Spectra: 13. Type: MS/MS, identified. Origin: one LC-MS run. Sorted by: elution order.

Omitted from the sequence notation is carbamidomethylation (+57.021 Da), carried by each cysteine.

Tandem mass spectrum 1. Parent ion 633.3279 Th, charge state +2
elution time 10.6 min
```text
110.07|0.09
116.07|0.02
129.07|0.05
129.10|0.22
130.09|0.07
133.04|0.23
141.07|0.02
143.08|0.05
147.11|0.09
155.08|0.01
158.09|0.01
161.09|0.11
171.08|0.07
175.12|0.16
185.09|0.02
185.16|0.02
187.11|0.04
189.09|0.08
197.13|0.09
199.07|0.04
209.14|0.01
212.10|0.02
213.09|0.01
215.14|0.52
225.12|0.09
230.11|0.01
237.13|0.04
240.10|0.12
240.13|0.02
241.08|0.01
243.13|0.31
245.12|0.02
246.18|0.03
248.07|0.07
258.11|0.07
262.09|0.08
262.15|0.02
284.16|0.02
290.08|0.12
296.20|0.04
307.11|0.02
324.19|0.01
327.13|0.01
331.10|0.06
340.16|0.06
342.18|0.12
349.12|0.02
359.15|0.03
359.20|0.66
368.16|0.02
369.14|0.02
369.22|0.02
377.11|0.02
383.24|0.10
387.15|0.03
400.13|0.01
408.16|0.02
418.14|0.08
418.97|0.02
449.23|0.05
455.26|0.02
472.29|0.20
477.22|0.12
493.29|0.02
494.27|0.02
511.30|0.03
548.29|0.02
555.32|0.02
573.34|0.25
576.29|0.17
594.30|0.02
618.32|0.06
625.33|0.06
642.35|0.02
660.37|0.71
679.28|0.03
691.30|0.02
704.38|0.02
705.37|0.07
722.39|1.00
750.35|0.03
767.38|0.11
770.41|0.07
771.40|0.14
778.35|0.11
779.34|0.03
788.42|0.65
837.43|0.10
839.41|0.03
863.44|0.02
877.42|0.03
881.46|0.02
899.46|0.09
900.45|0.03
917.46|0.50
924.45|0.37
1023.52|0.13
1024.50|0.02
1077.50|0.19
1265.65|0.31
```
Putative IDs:
  ELVSDPNQHVK, near certain
PTMs: none
Error: +0.1 ppm
Explained intensity: 38%
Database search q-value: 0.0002
Organism: Apis mellifera
Neutral mass: 1264.641 Da
Ion assignments:
722.39	y6
215.14	a2
924.45	y8
243.13	b2
1265.65	parent
129.10	y1-H2O
576.29	int(PNQHV)
1023.52	y9
477.22	int(PNQH)
837.43	y7
383.24	y3
225.12	b2-H2O
147.11	y1
110.07	imm(H)
705.37	y6-NH3
130.09	y1-NH3
340.16	int(PNQ)
246.18	y2
511.30	y4
494.27	y4-NH3
493.29	y4-H2O
327.13	int(DPN)
324.19	b3-H2O
Probable co-eluting peptide: TSCEQSTLPSR/2 at m/z 633.29, with y1 175.12, b2 189.09, y2 262.15, b3 349.12, y3 359.20, y4 472.29, y5 573.34, y6 660.37, y7 788.42, y8 917.46, y9 1077.50

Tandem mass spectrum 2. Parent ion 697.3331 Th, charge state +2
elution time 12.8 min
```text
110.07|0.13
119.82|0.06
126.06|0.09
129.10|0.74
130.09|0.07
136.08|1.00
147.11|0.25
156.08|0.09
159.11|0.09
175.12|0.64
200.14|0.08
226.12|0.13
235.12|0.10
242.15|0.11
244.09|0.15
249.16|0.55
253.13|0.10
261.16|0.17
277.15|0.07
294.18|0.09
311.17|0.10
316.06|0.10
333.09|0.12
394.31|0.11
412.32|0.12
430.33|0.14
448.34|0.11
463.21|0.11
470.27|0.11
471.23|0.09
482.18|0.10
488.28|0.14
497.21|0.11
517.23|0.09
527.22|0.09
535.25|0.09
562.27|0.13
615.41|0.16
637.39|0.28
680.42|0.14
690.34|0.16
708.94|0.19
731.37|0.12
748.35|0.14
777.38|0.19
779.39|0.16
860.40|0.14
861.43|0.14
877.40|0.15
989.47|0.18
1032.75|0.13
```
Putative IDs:
  YLQEEDQNINK, near certain
PTMs: none
Error: -0.3 ppm
Explained intensity: 41%
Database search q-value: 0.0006
Organism: Apis mellifera
Neutral mass: 1392.652 Da
Ion assignments:
136.08	imm(Y)
129.10	y1-H2O
249.16	a2
147.11	y1
989.47	y8
261.16	y2
488.28	y4
860.40	y7
731.37	y6
470.27	y4-H2O
517.23	b4-NH3
277.15	b2
130.09	y1-NH3

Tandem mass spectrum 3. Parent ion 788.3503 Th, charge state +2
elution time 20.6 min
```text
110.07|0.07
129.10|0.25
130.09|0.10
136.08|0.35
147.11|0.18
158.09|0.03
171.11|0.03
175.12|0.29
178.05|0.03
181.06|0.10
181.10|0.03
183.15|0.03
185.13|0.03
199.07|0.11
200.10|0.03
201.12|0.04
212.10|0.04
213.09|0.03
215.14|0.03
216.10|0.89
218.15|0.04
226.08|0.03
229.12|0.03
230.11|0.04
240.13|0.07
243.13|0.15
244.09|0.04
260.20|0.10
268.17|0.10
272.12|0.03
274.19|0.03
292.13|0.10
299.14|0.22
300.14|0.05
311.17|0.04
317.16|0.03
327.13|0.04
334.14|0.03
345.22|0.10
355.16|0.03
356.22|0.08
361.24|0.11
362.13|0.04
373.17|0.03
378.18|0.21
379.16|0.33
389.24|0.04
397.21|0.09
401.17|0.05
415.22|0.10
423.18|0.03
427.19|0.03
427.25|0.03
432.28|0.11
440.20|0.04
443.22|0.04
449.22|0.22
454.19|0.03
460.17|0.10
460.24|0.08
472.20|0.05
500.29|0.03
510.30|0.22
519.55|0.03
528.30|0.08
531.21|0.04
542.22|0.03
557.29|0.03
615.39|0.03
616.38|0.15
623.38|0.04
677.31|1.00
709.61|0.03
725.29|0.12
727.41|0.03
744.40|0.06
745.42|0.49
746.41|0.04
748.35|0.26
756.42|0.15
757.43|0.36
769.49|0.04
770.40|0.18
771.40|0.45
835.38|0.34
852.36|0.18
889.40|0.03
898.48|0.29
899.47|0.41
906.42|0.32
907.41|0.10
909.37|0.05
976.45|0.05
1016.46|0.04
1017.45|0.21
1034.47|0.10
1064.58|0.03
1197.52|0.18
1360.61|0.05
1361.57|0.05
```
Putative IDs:
  SQYYQASAPMACAK, near certain
PTMs: only the fixed ones
Error: +0.2 ppm
Explained intensity: 49%
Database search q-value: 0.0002
Organism: Apis mellifera
Neutral mass: 1574.686 Da
Ion assignments:
677.31	y6
216.10	b2
136.08	imm(Y)
835.38	y8
379.16	b3
906.42	y9
748.35	y7
129.10	y1-H2O
299.14	int(YY-CO)
449.22	y4
1017.45	y10-NH3
378.18	y3
1197.52	y11
147.11	y1
199.07	b2-NH3
1034.47	y10
292.13	int(QY)
460.17	int(PMAC)
130.09	y1-NH3
1360.61	y12
300.14	int(APM)
1016.46	y10-H2O
230.11	int(ASA)
218.15	y2
531.21	int(PMACA)
212.10	int(ASA-H2O)
201.12	y2-NH3
327.13	int(YY)
362.13	b3-NH3
889.40	y9-NH3
542.22	b4
200.10	int(QA)

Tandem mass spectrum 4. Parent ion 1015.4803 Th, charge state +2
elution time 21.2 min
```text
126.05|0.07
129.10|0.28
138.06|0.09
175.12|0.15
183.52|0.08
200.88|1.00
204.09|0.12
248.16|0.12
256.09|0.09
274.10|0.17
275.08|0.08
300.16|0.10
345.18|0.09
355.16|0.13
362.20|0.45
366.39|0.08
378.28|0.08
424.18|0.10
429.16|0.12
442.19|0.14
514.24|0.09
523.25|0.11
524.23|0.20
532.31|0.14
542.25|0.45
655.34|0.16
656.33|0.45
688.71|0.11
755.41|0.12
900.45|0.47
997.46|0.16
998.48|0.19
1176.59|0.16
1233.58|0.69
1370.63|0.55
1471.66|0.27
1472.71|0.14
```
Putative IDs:
  DGTVSVTHGGIECGQGINTK, very likely
PTMs: only the fixed ones
Error: -3.7 ppm
Explained intensity: 30%
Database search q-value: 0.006
Organism: Apis mellifera
Neutral mass: 2028.946 Da
Ion assignments:
1233.58	y12
362.20	y3
129.10	y1-H2O
274.10	b3
442.19	b5-H2O
532.31	y5
355.16	b4-H2O
248.16	y2
300.16	int(GIE)
345.18	y3-NH3
256.09	b3-H2O

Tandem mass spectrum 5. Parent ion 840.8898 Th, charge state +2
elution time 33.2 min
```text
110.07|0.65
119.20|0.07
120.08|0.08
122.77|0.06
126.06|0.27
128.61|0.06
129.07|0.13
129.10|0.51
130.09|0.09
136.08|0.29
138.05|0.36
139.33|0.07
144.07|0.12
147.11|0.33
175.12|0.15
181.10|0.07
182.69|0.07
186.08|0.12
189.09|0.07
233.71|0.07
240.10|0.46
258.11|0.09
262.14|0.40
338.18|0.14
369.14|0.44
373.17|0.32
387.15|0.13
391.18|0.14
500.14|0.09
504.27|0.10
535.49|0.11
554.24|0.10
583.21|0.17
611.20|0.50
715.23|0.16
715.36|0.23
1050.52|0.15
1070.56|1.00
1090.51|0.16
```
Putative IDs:
  DDDGAHPIQVEIEDK, very likely
PTMs: none
Error: +0.7 ppm
Explained intensity: 53%
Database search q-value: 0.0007
Organism: Apis mellifera
Neutral mass: 1679.765 Da
Ion assignments:
1070.56	y9
110.07	imm(H)
129.10	y1-H2O
611.20	b6
262.14	y2
147.11	y1
373.17	y3-H2O
715.36	y6-NH3
583.21	a6
391.18	y3
129.07	int(GA)
504.27	y4
130.09	y1-NH3

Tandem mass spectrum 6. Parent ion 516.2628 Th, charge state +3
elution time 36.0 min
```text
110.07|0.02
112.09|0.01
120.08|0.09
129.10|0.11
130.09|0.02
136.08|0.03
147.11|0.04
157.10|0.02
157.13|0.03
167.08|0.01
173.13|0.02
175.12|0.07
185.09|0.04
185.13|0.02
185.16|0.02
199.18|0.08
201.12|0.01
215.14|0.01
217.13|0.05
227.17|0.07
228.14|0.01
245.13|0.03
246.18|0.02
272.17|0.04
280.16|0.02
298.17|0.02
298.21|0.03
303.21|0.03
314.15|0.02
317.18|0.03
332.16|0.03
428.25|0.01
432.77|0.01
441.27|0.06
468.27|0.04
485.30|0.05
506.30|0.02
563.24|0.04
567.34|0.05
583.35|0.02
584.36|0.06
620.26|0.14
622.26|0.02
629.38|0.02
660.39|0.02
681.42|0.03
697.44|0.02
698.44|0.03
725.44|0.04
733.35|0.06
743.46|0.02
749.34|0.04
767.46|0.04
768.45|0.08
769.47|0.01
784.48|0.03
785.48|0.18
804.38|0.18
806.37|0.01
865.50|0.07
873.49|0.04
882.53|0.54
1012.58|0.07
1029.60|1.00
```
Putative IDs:
  VKDELTGEQWDVK, very likely
PTMs: none
Error: -0.6 ppm
Explained intensity: 9%
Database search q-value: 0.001
Organism: Apis mellifera
Neutral mass: 1545.767 Da
Ion assignments:
804.38	y6
129.10	y1-H2O
147.11	y1
130.09	y1-NH3
246.18	y2
Probable co-eluting peptide: LLAIGPMCR/2 at m/z 515.78, with y1 175.12, b2 227.17, b3 298.21, y4 563.24, y5 620.26, y6 733.35

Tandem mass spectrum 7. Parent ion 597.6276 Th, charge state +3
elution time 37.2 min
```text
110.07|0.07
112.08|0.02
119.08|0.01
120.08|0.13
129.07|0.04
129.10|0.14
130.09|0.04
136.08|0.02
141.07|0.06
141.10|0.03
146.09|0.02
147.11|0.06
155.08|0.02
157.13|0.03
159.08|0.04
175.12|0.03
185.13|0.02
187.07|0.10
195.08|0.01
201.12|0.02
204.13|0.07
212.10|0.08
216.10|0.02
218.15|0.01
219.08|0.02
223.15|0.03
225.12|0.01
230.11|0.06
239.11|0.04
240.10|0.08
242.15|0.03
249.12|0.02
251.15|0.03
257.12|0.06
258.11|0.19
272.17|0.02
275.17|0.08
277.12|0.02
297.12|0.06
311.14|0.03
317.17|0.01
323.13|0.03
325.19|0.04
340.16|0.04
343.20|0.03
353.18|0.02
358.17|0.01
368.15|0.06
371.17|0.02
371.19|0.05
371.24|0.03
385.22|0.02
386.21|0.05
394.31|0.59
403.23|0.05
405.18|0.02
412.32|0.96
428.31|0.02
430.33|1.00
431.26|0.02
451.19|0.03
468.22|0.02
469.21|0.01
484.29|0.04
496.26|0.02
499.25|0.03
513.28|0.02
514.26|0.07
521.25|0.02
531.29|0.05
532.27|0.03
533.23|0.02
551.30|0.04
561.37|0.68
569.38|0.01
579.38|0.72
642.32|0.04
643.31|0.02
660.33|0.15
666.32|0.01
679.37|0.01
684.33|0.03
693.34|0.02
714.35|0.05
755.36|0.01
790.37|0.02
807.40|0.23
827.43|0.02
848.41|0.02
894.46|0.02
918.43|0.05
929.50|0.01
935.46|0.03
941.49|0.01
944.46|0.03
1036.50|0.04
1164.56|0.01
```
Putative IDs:
  ADALQQGATQFEQQAGK, near certain
PTMs: none
Error: +0.8 ppm
Explained intensity: 28%
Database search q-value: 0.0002
Organism: Apis mellifera
Neutral mass: 1789.861 Da
Ion assignments:
807.40	y7
258.11	b3
660.33	y6
129.10	y1-H2O
120.08	imm(F)
187.07	b2
240.10	b3-H2O
275.17	y3
204.13	y2
514.26	y5-NH3
230.11	a3
257.12	int(QGA)
147.11	y1
386.21	y4-NH3
918.43	y8-NH3
403.23	y4
531.29	y5
371.19	b4
159.08	a2
642.32	y6-H2O
1036.50	y9
130.09	y1-NH3
684.33	b7
935.46	y8
499.25	b5
343.20	a4
405.18	int(QFE)
643.31	y6-NH3
385.22	y4-H2O
533.23	int(QFEQ)
790.37	y7-NH3
353.18	b4-H2O
755.36	b8
666.32	b7-H2O
358.17	int(QGAT)
1164.56	y11

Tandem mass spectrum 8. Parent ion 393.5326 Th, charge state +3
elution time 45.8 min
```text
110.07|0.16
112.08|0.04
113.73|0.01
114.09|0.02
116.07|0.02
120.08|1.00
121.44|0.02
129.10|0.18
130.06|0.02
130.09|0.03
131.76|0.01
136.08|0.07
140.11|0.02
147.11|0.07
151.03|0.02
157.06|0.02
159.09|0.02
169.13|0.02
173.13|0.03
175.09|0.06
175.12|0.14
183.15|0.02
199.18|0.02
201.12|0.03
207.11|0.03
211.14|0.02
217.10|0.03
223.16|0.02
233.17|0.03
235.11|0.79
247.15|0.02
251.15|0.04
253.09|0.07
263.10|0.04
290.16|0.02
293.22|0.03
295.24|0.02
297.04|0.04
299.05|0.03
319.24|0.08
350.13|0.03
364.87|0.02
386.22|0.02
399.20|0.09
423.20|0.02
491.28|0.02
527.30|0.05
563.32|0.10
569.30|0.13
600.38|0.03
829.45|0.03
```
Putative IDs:
  FSDFLGLHDK, very likely
PTMs: none
Error: -0.7 ppm
Explained intensity: 71%
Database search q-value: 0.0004
Organism: Apis mellifera
Neutral mass: 1177.576 Da
Ion assignments:
120.08	imm(F)
235.11	b2
129.10	y1-H2O
110.07	imm(H)
569.30	y5
399.20	y3
147.11	y1
253.09	int(HD)
263.10	int(DF)
251.15	int(LH)
829.45	y7
130.09	y1-NH3
207.11	a2
350.13	b3
217.10	b2-H2O
423.20	int(GLHD)
223.16	int(LH-CO)

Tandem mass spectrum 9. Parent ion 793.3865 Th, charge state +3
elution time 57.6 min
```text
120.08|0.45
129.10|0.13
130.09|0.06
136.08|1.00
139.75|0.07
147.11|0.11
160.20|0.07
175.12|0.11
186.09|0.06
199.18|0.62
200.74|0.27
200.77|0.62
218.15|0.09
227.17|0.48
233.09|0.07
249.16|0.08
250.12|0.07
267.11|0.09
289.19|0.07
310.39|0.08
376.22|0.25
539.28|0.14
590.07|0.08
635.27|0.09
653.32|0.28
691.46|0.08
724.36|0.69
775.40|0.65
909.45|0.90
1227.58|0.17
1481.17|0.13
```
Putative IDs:
  IIMTASNSGLYGNFGQANYSAAK, very likely
PTMs: none
Error: +0.2 ppm
Explained intensity: 69%
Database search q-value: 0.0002
Organism: Apis mellifera
Neutral mass: 2377.138 Da
Ion assignments:
136.08	imm(Y)
909.45	y9
724.36	y7
199.18	a2
227.17	b2
120.08	imm(F)
653.32	y6
376.22	y4
1227.58	y12
539.28	y5
129.10	y1-H2O
147.11	y1
218.15	y2
289.19	y3
233.09	int(MT)
186.09	int(GQ)
130.09	y1-NH3

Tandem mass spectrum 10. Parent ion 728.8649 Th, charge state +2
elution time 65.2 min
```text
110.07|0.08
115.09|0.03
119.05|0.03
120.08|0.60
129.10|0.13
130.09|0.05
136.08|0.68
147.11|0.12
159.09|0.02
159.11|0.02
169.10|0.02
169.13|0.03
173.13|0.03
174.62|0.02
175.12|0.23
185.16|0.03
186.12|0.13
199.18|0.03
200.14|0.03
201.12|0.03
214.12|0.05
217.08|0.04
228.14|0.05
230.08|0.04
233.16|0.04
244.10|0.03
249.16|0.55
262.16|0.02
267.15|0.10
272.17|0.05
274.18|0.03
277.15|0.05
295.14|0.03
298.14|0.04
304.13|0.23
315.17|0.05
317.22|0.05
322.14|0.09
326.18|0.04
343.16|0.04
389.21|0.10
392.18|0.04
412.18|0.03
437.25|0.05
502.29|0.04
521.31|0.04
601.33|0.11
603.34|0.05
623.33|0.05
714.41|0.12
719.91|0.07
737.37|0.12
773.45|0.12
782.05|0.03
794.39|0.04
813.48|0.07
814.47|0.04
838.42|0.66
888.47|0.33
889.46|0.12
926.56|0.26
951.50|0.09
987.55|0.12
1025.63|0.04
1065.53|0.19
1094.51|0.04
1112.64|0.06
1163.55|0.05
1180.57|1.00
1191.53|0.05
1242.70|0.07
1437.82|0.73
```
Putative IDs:
  YIDNLTNWYVR, near certain
PTMs: none
Error: +0.4 ppm
Explained intensity: 45%
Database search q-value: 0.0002
Organism: Apis mellifera
Neutral mass: 1455.715 Da
Ion assignments:
1180.57	y9
136.08	imm(Y)
838.42	y6
249.16	a2
175.12	y1
1065.53	y8
737.37	y5
951.50	y7
437.25	y3
277.15	b2
623.33	y4
1163.55	y9-NH3
228.14	int(NL)
392.18	b3
230.08	int(DN)
343.16	int(IDN)
274.18	y2
200.14	int(NL-CO)
159.09	imm(W)

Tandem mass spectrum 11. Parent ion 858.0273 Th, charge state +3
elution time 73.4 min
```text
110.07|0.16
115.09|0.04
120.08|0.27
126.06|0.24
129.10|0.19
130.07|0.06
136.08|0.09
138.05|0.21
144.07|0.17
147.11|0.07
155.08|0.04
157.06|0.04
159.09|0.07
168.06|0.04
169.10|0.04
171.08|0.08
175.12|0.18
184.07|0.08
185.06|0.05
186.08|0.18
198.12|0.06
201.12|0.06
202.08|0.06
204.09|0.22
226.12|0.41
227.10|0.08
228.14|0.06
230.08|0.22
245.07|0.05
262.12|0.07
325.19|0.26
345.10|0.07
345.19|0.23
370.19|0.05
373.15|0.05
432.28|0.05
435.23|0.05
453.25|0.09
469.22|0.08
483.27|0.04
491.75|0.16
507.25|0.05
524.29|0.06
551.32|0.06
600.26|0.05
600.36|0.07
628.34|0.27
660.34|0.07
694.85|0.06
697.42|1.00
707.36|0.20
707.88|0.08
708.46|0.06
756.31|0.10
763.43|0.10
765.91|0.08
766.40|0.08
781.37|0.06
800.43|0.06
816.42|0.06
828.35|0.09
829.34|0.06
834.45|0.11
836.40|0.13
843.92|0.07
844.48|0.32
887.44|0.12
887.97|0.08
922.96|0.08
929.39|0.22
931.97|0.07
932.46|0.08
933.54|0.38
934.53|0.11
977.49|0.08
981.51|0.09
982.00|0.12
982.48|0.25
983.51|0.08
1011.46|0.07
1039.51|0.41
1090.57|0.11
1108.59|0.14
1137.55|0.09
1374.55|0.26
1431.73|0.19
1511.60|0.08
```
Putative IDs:
  NDDEFNVINHGDSWTNNMMYR, very likely
PTMs: none
Error: +2.2 ppm
Explained intensity: 17%
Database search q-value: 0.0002
Organism: Apis mellifera
Neutral mass: 2571.060 Da
Ion assignments:
120.08	imm(F)
1374.55	y11
929.39	y7
230.08	b2
175.12	y1
110.07	imm(H)
756.31	y12++
828.35	y6
136.08	imm(Y)
469.22	y3
345.10	b3
159.09	imm(W)
202.08	a2
600.26	y4

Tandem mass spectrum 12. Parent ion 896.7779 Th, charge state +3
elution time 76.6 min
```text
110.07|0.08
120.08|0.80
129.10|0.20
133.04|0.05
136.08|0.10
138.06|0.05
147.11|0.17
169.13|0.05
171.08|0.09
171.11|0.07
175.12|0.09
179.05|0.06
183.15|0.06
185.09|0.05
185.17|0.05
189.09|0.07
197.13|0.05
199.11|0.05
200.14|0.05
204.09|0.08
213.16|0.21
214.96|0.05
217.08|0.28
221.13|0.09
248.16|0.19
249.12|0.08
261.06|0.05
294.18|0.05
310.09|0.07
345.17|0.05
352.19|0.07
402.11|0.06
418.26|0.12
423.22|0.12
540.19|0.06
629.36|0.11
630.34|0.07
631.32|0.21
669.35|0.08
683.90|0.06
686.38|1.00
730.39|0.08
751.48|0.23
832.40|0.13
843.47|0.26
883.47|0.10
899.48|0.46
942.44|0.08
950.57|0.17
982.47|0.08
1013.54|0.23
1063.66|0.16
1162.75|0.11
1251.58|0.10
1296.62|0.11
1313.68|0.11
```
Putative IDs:
  TDFTTTFRPTAGMTFNGGVGPNGLTK, very likely
PTMs: none
Error: +3.9 ppm
Explained intensity: 56%
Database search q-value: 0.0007
Neutral mass: 2687.312 Da
Ion assignments:
686.38	y7
120.08	imm(F)
899.48	y10
217.08	b2
1013.54	y11
631.32	y13++
129.10	y1-H2O
248.16	y2
147.11	y1
418.26	y4
629.36	y6
1296.62	b12
221.13	int(FT-CO)
669.35	y7-NH3
249.12	int(FT)
171.11	int(GL)
189.09	a2
199.11	int(PT)

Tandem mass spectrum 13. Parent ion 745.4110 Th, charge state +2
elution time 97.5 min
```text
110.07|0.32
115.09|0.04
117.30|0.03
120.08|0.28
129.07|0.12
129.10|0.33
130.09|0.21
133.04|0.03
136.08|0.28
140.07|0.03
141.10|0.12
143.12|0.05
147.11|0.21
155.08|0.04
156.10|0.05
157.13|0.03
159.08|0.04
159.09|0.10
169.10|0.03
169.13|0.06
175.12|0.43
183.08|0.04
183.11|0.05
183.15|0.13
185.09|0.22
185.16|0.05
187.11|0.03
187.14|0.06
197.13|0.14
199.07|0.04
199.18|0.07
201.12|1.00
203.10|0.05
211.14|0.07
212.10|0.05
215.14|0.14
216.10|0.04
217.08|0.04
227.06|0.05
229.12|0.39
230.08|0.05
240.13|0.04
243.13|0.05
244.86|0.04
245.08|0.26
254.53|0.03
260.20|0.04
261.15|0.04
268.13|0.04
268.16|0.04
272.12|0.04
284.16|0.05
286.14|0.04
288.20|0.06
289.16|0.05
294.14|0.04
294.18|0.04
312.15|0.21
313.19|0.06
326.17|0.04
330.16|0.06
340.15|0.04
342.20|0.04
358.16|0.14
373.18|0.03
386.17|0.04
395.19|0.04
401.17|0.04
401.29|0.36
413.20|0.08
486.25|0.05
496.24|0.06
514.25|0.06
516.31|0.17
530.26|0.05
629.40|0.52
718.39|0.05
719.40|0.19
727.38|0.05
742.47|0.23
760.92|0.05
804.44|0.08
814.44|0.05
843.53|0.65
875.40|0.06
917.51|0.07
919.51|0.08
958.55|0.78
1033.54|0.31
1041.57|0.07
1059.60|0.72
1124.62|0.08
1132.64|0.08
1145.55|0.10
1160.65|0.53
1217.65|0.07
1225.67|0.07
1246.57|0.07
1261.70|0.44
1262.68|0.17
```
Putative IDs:
  DITTTDTILDLIR, near certain
PTMs: none
Error: +2.6 ppm
Explained intensity: 53%
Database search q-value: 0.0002
Organism: Apis mellifera
Neutral mass: 1488.807 Da
Ion assignments:
201.12	a2
958.55	y8
1059.60	y9
843.53	y7
1160.65	y10
629.40	y5
1261.70	y11
175.12	y1
229.12	b2
401.29	y3
185.09	int(TT-H2O)
312.15	b3-H2O
516.31	y4
197.13	int(IT-H2O)
215.14	int(IT)
413.20	b4-H2O
288.20	y2
187.14	int(IT-CO)
330.16	b3
514.25	b5-H2O
203.10	int(TT)
199.07	int(TD-H2O)
217.08	int(TD)
342.20	int(ILD)

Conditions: Species: Apis mellifera. Digestion enzyme: trypsin. Instrument for these spectra: Q Exactive.